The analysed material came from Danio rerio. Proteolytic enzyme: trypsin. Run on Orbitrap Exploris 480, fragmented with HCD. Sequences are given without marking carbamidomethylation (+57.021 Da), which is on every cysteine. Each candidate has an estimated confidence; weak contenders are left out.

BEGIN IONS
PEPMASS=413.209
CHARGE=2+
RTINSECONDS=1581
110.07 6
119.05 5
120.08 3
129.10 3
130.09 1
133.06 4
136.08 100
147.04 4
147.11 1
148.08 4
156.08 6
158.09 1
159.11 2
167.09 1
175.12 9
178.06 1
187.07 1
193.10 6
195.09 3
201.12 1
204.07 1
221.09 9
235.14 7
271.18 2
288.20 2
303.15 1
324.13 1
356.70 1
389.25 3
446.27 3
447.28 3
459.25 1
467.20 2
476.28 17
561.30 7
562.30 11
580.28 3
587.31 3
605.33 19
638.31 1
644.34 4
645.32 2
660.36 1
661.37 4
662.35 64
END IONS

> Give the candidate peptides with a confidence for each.
YGESTLR
Confidence in the match: 0.99

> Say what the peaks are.
136.08 → immonium Y
662.35 → y6
605.33 → y5
476.28 → y4
221.09 → b2
175.12 → y1
193.10 → a2
644.34 → y6-H2O
389.25 → y3
587.31 → y5-H2O
645.32 → y6-NH3
288.20 → y2
271.18 → y2-NH3
187.07 → internal-GE
158.09 → y1-NH3
459.25 → y4-NH3

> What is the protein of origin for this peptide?
26S proteasome non-ATPase regulatory subunit 2 (psmd2, Q6PHK7), residues 670 to 676.